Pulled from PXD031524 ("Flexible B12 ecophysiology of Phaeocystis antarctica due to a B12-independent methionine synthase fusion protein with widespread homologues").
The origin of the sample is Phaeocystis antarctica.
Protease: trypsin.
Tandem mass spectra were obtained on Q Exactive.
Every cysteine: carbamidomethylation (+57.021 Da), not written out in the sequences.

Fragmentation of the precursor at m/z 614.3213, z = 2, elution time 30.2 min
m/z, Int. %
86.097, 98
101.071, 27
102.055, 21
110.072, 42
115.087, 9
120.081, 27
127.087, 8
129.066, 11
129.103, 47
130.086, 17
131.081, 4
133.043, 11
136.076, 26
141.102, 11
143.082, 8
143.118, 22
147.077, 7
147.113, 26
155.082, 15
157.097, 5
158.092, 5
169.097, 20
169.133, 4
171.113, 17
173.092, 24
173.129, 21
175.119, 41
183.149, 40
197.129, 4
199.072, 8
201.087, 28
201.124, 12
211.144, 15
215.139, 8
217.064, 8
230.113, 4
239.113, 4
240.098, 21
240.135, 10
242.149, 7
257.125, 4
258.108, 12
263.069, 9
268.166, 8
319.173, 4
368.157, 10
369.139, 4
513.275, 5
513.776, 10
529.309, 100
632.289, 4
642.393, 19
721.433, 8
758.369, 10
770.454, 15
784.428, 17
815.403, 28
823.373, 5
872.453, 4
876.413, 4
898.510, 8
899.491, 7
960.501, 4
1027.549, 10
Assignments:
  86.097 imm L/I
  101.071 imm Q
  102.055 imm E
  158.092 y1-NH3
  173.092 a2
  175.119 y1
  201.087 b2
  319.173 y3
  529.309 y5
  642.393 y6
  770.454 y7
  898.510 y8
  1027.549 y9
Proposed peptides: {"AEEQQIPLSGR": "confident"}
PTMs: none; Elemental formula: C51H86N16O19; Calculated monoisotopic mass: 1226.6255 Da; Error: +2.1 ppm; Bond coverage: 7 of 10; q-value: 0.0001; Source protein: Casein kinase II subunit beta (PANT1444_LOCUS639, A0A7S0DWB1); Protein's organism: Phaeocystis antarctica; Neutral mass: 1226.628 Da; Residues whose order the peaks leave open: A1-E2, P7-L8, S9-G10